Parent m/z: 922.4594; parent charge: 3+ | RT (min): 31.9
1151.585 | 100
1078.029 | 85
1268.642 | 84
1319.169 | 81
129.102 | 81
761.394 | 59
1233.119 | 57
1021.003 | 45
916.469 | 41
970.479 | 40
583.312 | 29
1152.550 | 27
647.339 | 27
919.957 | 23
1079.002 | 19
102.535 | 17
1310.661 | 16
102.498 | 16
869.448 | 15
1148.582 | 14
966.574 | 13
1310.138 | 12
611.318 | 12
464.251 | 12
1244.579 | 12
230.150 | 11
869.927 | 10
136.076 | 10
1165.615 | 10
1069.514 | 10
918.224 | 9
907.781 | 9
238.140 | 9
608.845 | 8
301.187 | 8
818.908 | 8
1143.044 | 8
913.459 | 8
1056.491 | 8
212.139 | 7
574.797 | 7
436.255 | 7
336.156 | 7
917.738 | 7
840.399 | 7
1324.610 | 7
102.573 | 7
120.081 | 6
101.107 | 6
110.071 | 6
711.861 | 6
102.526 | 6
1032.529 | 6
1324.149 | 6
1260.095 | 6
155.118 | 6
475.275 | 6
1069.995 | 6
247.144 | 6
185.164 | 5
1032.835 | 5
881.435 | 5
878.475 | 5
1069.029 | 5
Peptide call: KTAYFNTTTTDVEGAPGLFFESRGR (confidence 0.99)
Modified residues: none; Chemical formula: C123H185N33O40; Theoretical neutral mass: 2764.3457 Da; Bond coverage: 13 of 24; Protein match: Prepilin-type N-terminal cleavage/methylation domain-containing protein (Amuc_0745, B2UQ46); Location: 121-145; Protein's organism: Akkermansia muciniphila; Precursor neutral mass: 2764.356 Da; Order not fixed by the main ion series: K1-T2, G14-A15, P16-E21, S22-R25
Assigned peaks:
1151.585 | 100 <n/a>
1078.029 | 85 <y(20)^2+>
1268.642 | 84 <n/a>
1319.169 | 81 <n/a>
129.102 | 81 <n/a>
761.394 | 59 <y(14)^2+>
1233.119 | 57 <n/a>
1021.003 | 45 <y(19)^2+>
916.469 | 41 <n/a>
970.479 | 40 <y(18)^2+>
583.312 | 29 <y(10)^2+>
1152.550 | 27 <n/a>
647.339 | 27 <y(12)^2+>
919.957 | 23 <y(17)^2+>
1079.002 | 19 <n/a>
102.535 | 17 <n/a>
1310.661 | 16 <n/a>
102.498 | 16 <n/a>
869.448 | 15 <n/a>
1148.582 | 14 <y(10)-17>
966.574 | 13 <n/a>
1310.138 | 12 <y(24)-18^2+>
611.318 | 12 <b(5)>
464.251 | 12 <b(4)>
1244.579 | 12 <b(11)>
230.150 | 11 <b(2)>
869.927 | 10 <n/a>
136.076 | 10 <Y immonium>
1165.615 | 10 <y(10)>
1069.514 | 10 <y(20)-17^2+>
918.224 | 9 <n/a>
907.781 | 9 <n/a>
238.140 | 9 <y(4)^2+>
608.845 | 8 <n/a>
301.187 | 8 <b(3)>
818.908 | 8 <y(15)^2+>
1143.044 | 8 <y(21)-17^2+>
913.459 | 8 <n/a>
1056.491 | 8 <n/a>
212.139 | 7 <b(2)-18>
574.797 | 7 <y(10)-17^2+>
436.255 | 7 <a(4)>
336.156 | 7 <int(TAY)>
917.738 | 7 <n/a>
840.399 | 7 <b(16)-18^2+>
1324.610 | 7 <n/a>
102.573 | 7 <n/a>
120.081 | 6 <F immonium>
101.107 | 6 <a(1)>
110.071 | 6 <n/a>
711.861 | 6 <y(13)^2+>
102.526 | 6 <n/a>
1032.529 | 6 <n/a>
1324.149 | 6 <n/a>
1260.095 | 6 <y(23)-17^2+>
155.118 | 6 <n/a>
475.275 | 6 <y(4)>
1069.995 | 6 <n/a>
247.144 | 6 <n/a>
185.164 | 5 <n/a>
1032.835 | 5 <n/a>
881.435 | 5 <y(7)-17>
878.475 | 5 <n/a>
1069.029 | 5 <y(20)-18^2+>

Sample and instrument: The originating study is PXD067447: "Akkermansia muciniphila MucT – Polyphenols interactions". Source species: Akkermansia muciniphila ATCC BAA-835. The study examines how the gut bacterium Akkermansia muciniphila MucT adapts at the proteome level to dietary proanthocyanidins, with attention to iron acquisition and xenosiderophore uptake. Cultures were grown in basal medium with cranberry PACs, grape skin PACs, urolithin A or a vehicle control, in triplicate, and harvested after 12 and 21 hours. Conditions of this sample: strain: MucT (ATCC BAA-835); material: cells; medium: basal medium; treatment: vehicle control; time: 21 h. The protease here was trypsin. MS2 spectra: HCD, acquired on Orbitrap Exploris 480.